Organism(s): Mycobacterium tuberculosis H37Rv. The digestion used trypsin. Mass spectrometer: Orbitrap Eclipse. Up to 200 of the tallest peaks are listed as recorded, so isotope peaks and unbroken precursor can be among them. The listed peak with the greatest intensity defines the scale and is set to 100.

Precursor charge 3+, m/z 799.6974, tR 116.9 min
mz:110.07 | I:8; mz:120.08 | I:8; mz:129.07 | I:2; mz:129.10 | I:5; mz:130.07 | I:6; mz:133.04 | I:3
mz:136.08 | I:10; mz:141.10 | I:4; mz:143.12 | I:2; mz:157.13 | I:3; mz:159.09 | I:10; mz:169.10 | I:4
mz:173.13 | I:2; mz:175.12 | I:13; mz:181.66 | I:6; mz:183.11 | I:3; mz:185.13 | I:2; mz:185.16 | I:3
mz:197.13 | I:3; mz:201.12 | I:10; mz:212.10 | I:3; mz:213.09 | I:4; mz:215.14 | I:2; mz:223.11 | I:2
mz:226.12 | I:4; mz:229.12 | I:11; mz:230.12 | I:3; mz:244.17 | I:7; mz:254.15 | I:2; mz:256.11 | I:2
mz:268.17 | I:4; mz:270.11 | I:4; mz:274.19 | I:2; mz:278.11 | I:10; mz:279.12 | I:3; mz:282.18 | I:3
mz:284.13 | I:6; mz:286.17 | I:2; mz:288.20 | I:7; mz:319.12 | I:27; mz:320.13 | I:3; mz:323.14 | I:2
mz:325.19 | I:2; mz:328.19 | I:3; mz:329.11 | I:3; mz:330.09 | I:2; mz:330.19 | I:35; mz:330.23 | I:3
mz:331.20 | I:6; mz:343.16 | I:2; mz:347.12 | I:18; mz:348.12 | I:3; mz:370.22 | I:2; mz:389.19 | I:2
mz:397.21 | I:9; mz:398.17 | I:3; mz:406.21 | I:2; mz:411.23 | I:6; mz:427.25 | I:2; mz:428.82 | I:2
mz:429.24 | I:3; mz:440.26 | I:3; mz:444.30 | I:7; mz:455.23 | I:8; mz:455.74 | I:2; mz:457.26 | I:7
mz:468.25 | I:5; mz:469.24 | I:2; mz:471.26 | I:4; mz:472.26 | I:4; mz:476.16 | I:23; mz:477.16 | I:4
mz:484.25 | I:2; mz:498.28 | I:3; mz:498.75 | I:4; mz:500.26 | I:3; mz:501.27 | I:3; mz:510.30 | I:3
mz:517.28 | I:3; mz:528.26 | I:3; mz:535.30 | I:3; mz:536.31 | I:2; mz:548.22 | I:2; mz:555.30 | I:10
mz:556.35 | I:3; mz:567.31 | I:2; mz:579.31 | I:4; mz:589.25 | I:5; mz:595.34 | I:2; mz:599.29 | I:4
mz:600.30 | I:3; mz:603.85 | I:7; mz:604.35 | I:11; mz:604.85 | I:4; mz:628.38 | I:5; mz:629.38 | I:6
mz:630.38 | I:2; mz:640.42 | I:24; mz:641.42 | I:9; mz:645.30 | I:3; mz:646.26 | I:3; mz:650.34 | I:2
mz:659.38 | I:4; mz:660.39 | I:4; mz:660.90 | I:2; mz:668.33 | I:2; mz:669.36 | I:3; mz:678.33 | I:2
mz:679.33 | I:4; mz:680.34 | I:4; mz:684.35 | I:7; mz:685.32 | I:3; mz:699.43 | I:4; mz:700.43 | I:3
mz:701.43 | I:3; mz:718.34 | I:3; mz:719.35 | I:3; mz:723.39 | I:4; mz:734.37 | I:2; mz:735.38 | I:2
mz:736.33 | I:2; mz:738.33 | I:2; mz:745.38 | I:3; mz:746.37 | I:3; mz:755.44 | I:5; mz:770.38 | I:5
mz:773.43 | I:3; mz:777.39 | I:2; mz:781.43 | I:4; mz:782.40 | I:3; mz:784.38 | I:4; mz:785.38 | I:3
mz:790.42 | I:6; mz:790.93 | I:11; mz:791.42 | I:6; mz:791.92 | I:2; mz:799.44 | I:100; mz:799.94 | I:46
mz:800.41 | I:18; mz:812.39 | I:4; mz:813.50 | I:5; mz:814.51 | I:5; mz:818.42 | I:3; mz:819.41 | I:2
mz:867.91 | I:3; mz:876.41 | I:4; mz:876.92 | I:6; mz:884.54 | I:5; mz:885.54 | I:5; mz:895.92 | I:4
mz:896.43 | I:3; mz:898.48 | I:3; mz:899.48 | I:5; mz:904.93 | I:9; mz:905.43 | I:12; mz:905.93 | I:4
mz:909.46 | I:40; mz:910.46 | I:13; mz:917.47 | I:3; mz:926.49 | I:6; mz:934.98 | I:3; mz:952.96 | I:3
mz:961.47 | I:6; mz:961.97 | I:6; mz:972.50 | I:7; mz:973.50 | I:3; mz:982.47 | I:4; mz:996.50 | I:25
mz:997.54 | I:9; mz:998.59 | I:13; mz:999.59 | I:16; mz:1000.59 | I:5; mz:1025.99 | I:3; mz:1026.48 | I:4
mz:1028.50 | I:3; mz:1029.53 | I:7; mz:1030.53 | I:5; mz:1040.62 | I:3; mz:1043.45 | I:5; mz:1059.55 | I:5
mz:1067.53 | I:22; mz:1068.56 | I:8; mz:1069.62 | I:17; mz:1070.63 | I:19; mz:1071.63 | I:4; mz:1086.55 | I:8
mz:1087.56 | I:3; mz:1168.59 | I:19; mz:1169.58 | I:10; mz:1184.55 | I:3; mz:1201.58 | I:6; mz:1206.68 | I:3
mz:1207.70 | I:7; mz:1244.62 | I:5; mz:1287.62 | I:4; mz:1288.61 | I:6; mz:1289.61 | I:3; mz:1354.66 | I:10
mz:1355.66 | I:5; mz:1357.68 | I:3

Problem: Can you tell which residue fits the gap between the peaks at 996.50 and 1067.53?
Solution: The spacing comes out at 71.03. That corresponds to alanine (A), residue mass 71.04.

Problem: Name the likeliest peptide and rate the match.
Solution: C[Carbamidomethyl]WELGPDGQWTASPQEGHSVR (99%)

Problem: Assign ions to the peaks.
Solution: 175.12 = y1 +R, 274.19 = y2 +V, 498.28 = y4 +HS, 555.30 = y5 +G, 684.35 = y6 +E, 909.46 = y8 +PQ, 455.23 = y8++, 996.50 = y9 +S, 498.75 = y9++, 1067.53 = y10 +A, 1168.59 = y11 +T, 1354.66 = y12 +W, 770.38 = y14++ +GQ, 876.41 = y16++ +PD, 904.93 = y17++ +G, 961.47 = y18++ +L, 1025.99 = y19++ +E, 347.12 = b2 +C[Carbamidomethyl]W, 476.16 = b3 +E, 589.25 = b4 +L, 646.26 = b5 +G, 1043.45 = b9, 867.91 = y16-NH3++, 895.92 = y17-H2O++, 952.96 = y18-NH3++, 329.11 = b2-H2O, 133.04 = a1, 319.12 = a2, 268.17 = internal LGP, 270.11 = internal GPD, 397.21 = internal ELGP, 398.17 = internal PDGQ, 110.07 = immonium H, 159.09 = immonium W, 320.13 = a2 iso1, 348.12 = b2 iso1, 455.74 = y8++ iso1, 477.16 = b3 iso1, 876.92 = y16++ iso1, 896.43 = y17-H2O++ iso1, 905.43 = y17++ iso1, 905.93 = y17++ iso2, 910.46 = y8 iso1, 961.97 = y18++ iso1, 1026.48 = y19++ iso1, 1169.58 = y11 iso1, 1355.66 = y12 iso1
Likely co-fragmented peptide: VEVSLPADLALSNGGGC[Carbamidomethyl]DPVGVIR, 3+, precursor 799.09. Ions: 229.12 = b2, 288.20 = y2, 444.30 = y4, 640.42 = y6, 972.50 = y9, 1029.53 = y10, 1086.55 = y11, 1287.62 = y13